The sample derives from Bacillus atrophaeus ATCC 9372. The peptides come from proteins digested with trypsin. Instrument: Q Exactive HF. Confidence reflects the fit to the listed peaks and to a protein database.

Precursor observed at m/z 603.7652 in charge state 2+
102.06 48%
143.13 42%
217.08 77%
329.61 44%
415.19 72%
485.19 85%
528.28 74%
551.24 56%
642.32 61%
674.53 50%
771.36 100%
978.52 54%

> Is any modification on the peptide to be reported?
No, there is none to report.

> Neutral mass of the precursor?
First m/z − 1.00728, then × 2: 1205.516 Da.

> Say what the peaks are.
* 102.06 = imm(E)
* 217.08 = y2-H2O+
* 415.19 = b3+
* 528.28 = b4+
* 551.24 = b10++
* 642.32 = b6+
* 771.36 = b7+

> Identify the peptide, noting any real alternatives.
REEIGGESNES, 99%

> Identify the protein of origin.
Large ribosomal subunit protein uL16 (rplP, A0ABN3ZGY1), residues 134 to 144.

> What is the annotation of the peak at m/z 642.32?
m/z 642.32: b6+, the first 6 residues (REEIGG), charge 1+.